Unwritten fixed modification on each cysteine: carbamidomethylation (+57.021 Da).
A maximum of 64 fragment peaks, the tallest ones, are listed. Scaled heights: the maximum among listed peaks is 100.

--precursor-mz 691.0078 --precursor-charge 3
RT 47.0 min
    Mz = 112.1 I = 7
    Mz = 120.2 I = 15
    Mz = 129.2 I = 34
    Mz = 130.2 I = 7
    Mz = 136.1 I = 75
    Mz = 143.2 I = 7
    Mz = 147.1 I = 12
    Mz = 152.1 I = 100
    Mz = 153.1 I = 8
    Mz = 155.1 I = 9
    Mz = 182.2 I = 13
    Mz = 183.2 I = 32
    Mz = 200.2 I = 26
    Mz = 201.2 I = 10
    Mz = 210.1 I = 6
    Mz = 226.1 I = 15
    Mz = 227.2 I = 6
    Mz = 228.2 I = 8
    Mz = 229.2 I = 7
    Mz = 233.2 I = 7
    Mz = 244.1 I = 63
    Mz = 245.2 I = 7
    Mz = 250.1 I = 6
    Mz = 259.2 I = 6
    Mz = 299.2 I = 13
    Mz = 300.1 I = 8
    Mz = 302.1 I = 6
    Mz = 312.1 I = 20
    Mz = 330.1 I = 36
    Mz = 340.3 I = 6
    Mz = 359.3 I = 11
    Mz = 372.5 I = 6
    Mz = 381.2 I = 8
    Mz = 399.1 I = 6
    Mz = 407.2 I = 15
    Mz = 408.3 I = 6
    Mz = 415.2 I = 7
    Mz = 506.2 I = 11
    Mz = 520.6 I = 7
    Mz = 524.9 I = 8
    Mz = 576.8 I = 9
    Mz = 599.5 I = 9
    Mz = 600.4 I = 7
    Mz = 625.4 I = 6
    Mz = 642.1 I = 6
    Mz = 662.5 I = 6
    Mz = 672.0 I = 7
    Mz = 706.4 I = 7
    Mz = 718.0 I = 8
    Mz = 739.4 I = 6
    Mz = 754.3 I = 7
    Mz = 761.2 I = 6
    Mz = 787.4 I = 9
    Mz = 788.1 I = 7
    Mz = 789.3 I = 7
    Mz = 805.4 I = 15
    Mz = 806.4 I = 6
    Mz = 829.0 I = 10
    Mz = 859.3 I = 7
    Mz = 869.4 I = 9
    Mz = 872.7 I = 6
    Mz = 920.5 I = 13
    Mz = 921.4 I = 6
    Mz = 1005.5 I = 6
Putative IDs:
1. QVTSMEEAFKDADIVYPK [0.90]
Modified residues: none | Molecular formula: C92H143N21O31S | Theoretical neutral mass: 2069.9980 Da | Cleavages seen: 8 of 17 | Residues the ladder does not order: Q1-V2, T3-F9, A12-I14
Peak labels:
    Mz = 112.1 I = 7 id = ?
    Mz = 120.2 I = 15 id = immonium F
    Mz = 129.2 I = 34 id = y1-H2O
    Mz = 130.2 I = 7 id = ?
    Mz = 136.1 I = 75 id = immonium Y
    Mz = 143.2 I = 7 id = ?
    Mz = 147.1 I = 12 id = y1
    Mz = 152.1 I = 100 id = ?
    Mz = 153.1 I = 8 id = ?
    Mz = 155.1 I = 9 id = ?
    Mz = 182.2 I = 13 id = ?
    Mz = 183.2 I = 32 id = ?
    Mz = 200.2 I = 26 id = a2
    Mz = 201.2 I = 10 id = ?
    Mz = 210.1 I = 6 id = b2-H2O
    Mz = 226.1 I = 15 id = y2-H2O
    Mz = 227.2 I = 6 id = ?
    Mz = 228.2 I = 8 id = b2
    Mz = 229.2 I = 7 id = ?
    Mz = 233.2 I = 7 id = ?
    Mz = 244.1 I = 63 id = y2
    Mz = 245.2 I = 7 id = ?
    Mz = 250.1 I = 6 id = ?
    Mz = 259.2 I = 6 id = ?
    Mz = 299.2 I = 13 id = ?
    Mz = 300.1 I = 8 id = ?
    Mz = 302.1 I = 6 id = ?
    Mz = 312.1 I = 20 id = b3-NH3
    Mz = 330.1 I = 36 id = ?
    Mz = 340.3 I = 6 id = ?
    Mz = 359.3 I = 11 id = ?
    Mz = 372.5 I = 6 id = ?
    Mz = 381.2 I = 8 id = ?
    Mz = 399.1 I = 6 id = ?
    Mz = 407.2 I = 15 id = y3
    Mz = 408.3 I = 6 id = ?
    Mz = 415.2 I = 7 id = ?
    Mz = 506.2 I = 11 id = y4
    Mz = 520.6 I = 7 id = ?
    Mz = 524.9 I = 8 id = y9(2+)
    Mz = 576.8 I = 9 id = ?
    Mz = 599.5 I = 9 id = ?
    Mz = 600.4 I = 7 id = ?
    Mz = 625.4 I = 6 id = ?
    Mz = 642.1 I = 6 id = ?
    Mz = 662.5 I = 6 id = ?
    Mz = 672.0 I = 7 id = ?
    Mz = 706.4 I = 7 id = ?
    Mz = 718.0 I = 8 id = b13-H2O(2+)
    Mz = 739.4 I = 6 id = ?
    Mz = 754.3 I = 7 id = ?
    Mz = 761.2 I = 6 id = ?
    Mz = 787.4 I = 9 id = b7-H2O
    Mz = 788.1 I = 7 id = ?
    Mz = 789.3 I = 7 id = ?
    Mz = 805.4 I = 15 id = y7
    Mz = 806.4 I = 6 id = y7 13C
    Mz = 829.0 I = 10 id = ?
    Mz = 859.3 I = 7 id = ?
    Mz = 869.4 I = 9 id = ?
    Mz = 872.7 I = 6 id = ?
    Mz = 920.5 I = 13 id = y8
    Mz = 921.4 I = 6 id = y8 13C
    Mz = 1005.5 I = 6 id = b9-H2O

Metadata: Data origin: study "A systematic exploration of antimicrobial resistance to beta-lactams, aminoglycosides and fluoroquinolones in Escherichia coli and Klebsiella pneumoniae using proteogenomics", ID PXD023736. Species: Escherichia coli. The sample: material: cell pellet; medium: Mueller-Hinton II broth; time: overnight culture. The protease used was trypsin. Spectra from Orbitrap Fusion Lumos, fragmentation method HCD. Fragments were measured at unit resolution, so match them within 0.5 m/z.